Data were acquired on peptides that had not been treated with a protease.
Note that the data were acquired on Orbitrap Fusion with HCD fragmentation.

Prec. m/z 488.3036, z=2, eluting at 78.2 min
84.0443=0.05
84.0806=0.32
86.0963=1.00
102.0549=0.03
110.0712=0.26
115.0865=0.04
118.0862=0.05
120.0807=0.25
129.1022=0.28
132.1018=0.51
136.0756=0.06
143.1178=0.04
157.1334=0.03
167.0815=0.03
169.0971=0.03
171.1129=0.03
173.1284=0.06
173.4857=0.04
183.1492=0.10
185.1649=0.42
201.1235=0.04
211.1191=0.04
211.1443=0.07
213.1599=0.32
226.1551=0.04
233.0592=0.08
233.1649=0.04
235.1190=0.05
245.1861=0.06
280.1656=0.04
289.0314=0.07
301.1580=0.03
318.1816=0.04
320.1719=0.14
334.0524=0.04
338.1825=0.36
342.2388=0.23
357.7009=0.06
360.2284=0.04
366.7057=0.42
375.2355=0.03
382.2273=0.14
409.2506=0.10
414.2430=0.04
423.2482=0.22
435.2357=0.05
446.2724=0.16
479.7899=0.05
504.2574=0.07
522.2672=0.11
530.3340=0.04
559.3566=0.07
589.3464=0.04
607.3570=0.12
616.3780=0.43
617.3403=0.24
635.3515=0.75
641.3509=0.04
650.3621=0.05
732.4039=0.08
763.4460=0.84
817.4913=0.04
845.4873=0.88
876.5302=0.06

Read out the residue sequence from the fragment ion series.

The neutral mass calculated from the precursor m/z 488.3036 and charge 2+ is 974.593 Da.

Series: y; read from: C-terminus; start: water plus a proton (19.018):
y1 132.1018: +113.0840 = L/I
y3 375.2355: +243.1337 = tentatively D + K, or R + S, order unknown
y4 446.2724: +71.0369 = A
y5 559.3566: +113.0842 = L/I
y6 616.3780: +57.0214 = G
y7 763.4460: +147.0680 = F
y8 876.5302: +113.0842 = L/I
How far from the last y ion to MH+? 99.07 = V

b ladder, read from the N-terminal end, beginning with a proton (1.007):
b2 213.1599: +212.1526 = tentatively L/I + V, order unknown
b3 360.2284: +147.0685 = F
b5 530.3340: +170.1056 = tentatively A + V, or G + L/I, order unknown

The steps fix VLFGLA[gap 243.1337]L, where a mass stands for residues that they leave open. Leu and Ile weigh the same, so both are written L.

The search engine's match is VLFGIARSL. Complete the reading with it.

Gap 243.1337 -> RS (243.133)
Calculated mass 974.591 Da; observed 974.593 Da.

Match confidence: confident, 99%
Ions assigned: imm. L/I (86.0963); imm. F (120.0807); y1 (132.1018); internal-GI-28 (143.1178); internal-GI (171.1129); a2 (185.1649); y2-18 (201.1235); b2 (213.1599); internal-LFG (318.1816); b3 (360.2284); y3 (375.2355); y7^2 (382.2273); b8-17^2 (414.2430); y4 (446.2724); prec-17^2 (479.7899); b5 (530.3340); y5 (559.3566); y6 (616.3780); y7 (763.4460); y8 (876.5302)
Probable second peptide in the scan: SLHPSLPLL [z=2] - y2 (245.1861); b3 (338.1825); y3 (342.2388); b4 (435.2357); b5 (522.2672); b6 (635.3515); b7 (732.4039); b8 (845.4873)